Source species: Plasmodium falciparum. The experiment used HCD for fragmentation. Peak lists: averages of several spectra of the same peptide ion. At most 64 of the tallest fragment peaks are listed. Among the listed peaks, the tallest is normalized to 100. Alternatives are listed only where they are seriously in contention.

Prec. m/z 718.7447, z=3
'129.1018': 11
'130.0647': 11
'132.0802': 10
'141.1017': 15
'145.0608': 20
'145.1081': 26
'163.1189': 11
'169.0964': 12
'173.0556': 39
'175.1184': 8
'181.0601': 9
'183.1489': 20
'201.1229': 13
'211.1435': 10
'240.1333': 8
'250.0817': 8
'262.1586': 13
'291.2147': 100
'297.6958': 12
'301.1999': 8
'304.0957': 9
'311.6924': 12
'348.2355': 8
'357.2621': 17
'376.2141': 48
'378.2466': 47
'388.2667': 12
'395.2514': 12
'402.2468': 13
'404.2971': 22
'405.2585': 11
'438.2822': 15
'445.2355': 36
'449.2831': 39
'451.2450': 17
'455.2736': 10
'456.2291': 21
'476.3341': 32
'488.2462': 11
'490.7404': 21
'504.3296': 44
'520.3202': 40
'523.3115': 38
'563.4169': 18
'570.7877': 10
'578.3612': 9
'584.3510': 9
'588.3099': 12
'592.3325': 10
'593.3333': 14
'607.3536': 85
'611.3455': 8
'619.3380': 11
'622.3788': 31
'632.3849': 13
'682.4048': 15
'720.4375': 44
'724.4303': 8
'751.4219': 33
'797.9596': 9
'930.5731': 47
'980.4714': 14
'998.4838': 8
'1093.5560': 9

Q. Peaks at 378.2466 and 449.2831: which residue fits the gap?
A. The gap amounts to 71.0365; the matching residue is alanine (A) at residue mass 71.0371.

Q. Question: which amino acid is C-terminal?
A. Lysine (K)

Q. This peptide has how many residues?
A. Peptide length = 17 residues.

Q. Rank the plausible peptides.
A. (itraq4)-IHQVEC(cam)SILPIISAASK(itraq4)
Estimated confidence: 0.99

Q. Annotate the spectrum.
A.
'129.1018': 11 unknown
'130.0647': 11 unknown
'132.0802': 10 unknown
'141.1017': 15 unknown
'145.0608': 20 unknown
'145.1081': 26 cleaved tag
'163.1189': 11 unknown
'169.0964': 12 unknown
'173.0556': 39 unknown
'175.1184': 8 unknown
'181.0601': 9 unknown
'183.1489': 20 int. LP-CO
'201.1229': 13 int. SI
'211.1435': 10 int. LP
'240.1333': 8 unknown
'250.0817': 8 unknown
'262.1586': 13 b3^2
'291.2147': 100 y1
'297.6958': 12 unknown
'301.1999': 8 unknown
'304.0957': 9 unknown
'311.6924': 12 b4^2
'348.2355': 8 unknown
'357.2621': 17 unknown
'376.2141': 48 b5^2
'378.2466': 47 y2
'388.2667': 12 unknown
'395.2514': 12 b2
'402.2468': 13 unknown
'404.2971': 22 unknown
'405.2585': 11 unknown
'438.2822': 15 unknown
'445.2355': 36 unknown
'449.2831': 39 y3
'451.2450': 17 unknown
'455.2736': 10 unknown
'456.2291': 21 b6^2
'476.3341': 32 unknown
'488.2462': 11 unknown
'490.7404': 21 b7-H2O^2
'504.3296': 44 unknown
'520.3202': 40 y4
'523.3115': 38 b3
'563.4169': 18 unknown
'570.7877': 10 unknown
'578.3612': 9 unknown
'584.3510': 9 unknown
'588.3099': 12 unknown
'592.3325': 10 unknown
'593.3333': 14 unknown
'607.3536': 85 y5
'611.3455': 8 unknown
'619.3380': 11 unknown
'622.3788': 31 b4
'632.3849': 13 unknown
'682.4048': 15 unknown
'720.4375': 44 y6
'724.4303': 8 unknown
'751.4219': 33 b5
'797.9596': 9 unknown
'930.5731': 47 y8
'980.4714': 14 b7-H2O
'998.4838': 8 b7
'1093.5560': 9 b8-H2O

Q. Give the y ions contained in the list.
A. y1, y2, y3, y4, y5, y6 and y8.

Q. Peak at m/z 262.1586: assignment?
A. Ion b3^2 is the peak at m/z 262.1586: the first 3 residues (IHQ), charge 2+.

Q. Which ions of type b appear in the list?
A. b2, b3, b4, b5, b6 and b7.